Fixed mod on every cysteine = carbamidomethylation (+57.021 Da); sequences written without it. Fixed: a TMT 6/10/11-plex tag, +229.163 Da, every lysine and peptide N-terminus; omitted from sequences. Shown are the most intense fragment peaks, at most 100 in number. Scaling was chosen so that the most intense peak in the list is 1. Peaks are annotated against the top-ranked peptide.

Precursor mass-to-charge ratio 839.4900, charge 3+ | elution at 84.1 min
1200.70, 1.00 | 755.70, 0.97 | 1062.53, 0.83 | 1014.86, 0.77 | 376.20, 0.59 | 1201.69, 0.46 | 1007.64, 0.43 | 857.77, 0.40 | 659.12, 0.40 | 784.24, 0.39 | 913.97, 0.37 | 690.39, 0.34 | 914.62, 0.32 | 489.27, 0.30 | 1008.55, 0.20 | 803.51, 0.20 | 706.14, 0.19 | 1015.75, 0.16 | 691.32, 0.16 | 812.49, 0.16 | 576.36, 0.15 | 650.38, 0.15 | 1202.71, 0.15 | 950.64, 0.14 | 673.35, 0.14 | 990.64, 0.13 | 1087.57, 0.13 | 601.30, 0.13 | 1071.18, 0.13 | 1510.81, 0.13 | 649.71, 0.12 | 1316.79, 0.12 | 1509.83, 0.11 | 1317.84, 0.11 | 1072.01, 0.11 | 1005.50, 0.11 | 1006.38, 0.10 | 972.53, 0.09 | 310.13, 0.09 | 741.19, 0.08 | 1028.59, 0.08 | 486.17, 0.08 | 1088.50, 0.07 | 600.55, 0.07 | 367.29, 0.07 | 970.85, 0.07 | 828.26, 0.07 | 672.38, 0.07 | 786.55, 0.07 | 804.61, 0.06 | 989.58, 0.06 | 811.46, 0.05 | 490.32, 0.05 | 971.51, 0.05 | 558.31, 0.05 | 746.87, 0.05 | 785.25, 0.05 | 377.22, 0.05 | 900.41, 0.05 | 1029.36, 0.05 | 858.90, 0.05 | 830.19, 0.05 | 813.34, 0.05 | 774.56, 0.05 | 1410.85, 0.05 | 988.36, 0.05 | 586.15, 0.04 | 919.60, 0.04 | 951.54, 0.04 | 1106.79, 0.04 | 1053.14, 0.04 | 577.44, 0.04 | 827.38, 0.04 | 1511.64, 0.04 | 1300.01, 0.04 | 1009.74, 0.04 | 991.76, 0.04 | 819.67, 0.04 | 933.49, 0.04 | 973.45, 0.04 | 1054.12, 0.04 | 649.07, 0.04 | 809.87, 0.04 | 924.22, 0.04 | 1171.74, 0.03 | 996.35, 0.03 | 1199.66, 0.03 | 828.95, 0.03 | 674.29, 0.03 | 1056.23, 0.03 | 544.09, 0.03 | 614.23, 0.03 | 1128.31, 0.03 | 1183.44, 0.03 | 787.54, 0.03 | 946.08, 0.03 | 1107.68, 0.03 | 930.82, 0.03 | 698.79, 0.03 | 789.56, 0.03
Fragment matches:
376.20 → y(1)
377.22 → y(1) iso1
489.27 → y(2)
490.32 → y(2) iso1
576.36 → y(3)
577.44 → y(3) iso1
601.30 → y(9)-H2O^2 or b(8)^2
649.71 → b(9)^2 or y(10)-H2O^2
659.12 → y(10)^2
672.38 → y(4)-H2O
673.35 → y(4)-NH3
674.29 → y(4)-NH3 iso1
690.39 → y(4)
691.32 → y(4) iso1
706.14 → b(10)^2
755.70 → b(11)^2
784.24 → b(12)^2
803.51 → y(5)
804.61 → y(5) iso1
812.49 → b(5)
813.34 → b(5) iso1
857.77 → b(13)^2
913.97 → b(14)^2
950.64 → y(6)
951.54 → y(6) iso1
972.53 → b(6)
973.45 → b(6) iso1
989.58 → y(7)-H2O
990.64 → y(7)-NH3
991.76 → y(7)-NH3 iso1
1005.50 → b(16)-H2O^2
1007.64 → y(7)
1008.55 → y(7) iso1
1014.86 → b(16)^2
1071.18 → b(17)^2 or y(17)-H2O^2
1087.57 → b(7)
1088.50 → b(7) iso1
1106.79 → y(8)
1107.68 → y(8) iso1
1200.70 → b(8)
1201.69 → b(8) iso1
1316.79 → y(10)
1317.84 → y(10) iso1
1410.85 → b(10)
1509.83 → b(11)
1510.81 → b(11) iso1
Potential peptides:
- QLDLLCDIPLVGFINSLK | 99%
Modifications: only the fixed ones
Mass error: -0.3 ppm
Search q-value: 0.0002
Source protein: U3 small nucleolar RNA-interacting protein 2 (RRP9, O43818)

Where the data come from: Species: Homo sapiens. The proteins were cleaved with trypsin. Tandem mass spectra were obtained on Orbitrap Fusion by means of CID fragmentation. Fragment m/z values are accurate only to about 0.5.